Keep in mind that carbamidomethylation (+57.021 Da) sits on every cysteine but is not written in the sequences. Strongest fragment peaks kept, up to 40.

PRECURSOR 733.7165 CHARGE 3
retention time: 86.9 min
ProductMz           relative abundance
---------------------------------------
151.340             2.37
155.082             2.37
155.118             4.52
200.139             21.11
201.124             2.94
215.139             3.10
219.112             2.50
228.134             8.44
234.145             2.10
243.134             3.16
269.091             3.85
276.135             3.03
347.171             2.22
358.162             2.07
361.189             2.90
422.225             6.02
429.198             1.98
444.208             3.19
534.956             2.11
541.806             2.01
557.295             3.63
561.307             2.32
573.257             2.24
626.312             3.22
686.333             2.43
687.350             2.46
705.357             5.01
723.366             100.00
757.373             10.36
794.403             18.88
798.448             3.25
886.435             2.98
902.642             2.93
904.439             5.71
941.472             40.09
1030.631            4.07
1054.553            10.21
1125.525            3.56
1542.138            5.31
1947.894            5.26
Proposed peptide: NLTDIEAFQLIFAPGFSTSK 99%
Formula: C102H155N23O31
Calculated mass: 2198.1259 Da
Precursor error: +0.8 ppm
Share of listed intensity explained: 84%
Neutral mass: 2198.128 Da
Peak identities:
155.08	internal PG
200.14	a_2
215.14	internal LT
219.11	internal AF
228.13	b_2
234.15	y_2
243.13	internal IE
276.14	internal FQ
347.17	internal AFQ
358.16	internal DIE
422.23	y_4
429.20	internal DIEA
444.21	b_4
557.30	b_5
626.31	y_6
686.33	b_6
705.36	y_7-18
723.37	y_7
757.37	b_7
794.40	y_8
886.44	b_8-18
904.44	b_8
941.47	y_9
1054.55	y_10

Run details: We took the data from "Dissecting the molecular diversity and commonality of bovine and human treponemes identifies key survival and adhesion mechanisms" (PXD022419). The sample: organism: Treponema phagedenis; material: cell pellet. The digestion used trypsin. Instrument = Q Exactive.